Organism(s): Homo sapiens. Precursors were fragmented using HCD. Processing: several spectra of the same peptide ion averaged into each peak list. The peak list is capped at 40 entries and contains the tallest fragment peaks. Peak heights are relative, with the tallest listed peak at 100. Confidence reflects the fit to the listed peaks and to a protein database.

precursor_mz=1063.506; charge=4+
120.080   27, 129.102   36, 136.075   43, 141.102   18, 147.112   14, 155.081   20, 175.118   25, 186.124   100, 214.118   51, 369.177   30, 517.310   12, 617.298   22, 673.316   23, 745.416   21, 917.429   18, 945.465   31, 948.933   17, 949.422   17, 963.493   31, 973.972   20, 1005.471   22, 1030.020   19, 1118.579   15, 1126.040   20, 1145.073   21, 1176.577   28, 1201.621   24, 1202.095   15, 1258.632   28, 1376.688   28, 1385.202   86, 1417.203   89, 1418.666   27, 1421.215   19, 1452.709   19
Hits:
1) NVSTGDVNVEM[Oxidation]NAAPGVDLTQLLNNM[Oxidation]RSQYEQLAEQNR (0.90)
Chemical formula: C174H284N54O66S2
Monoisotopic mass: 4249.9968 Da
Explained intensity: 59%
Source protein: Keratin, type I cytoskeletal 10 (KRT10, P13645)
Location: 296-333
Stretches of unproven order: N1-V2, S3-V7, N8-A13, P15-L19, Q21-L22, N24-L33, A34-N37
Peak labels: 175.12 -> y1; 617.30 -> y5; 948.93 -> y15^2; 1005.47 -> y16^2; 1126.04 -> y18^2; 1176.58 -> y19^2; 1417.20 -> y24^2; 1452.71 -> y25^2; 214.12 -> b2; 673.32 -> b7; 1385.20 -> y24-64^2; 186.12 -> a2; 155.08 -> int PG; 369.18 -> int PGVD; 136.08 -> imm. Y; 949.42 -> y15^2 13C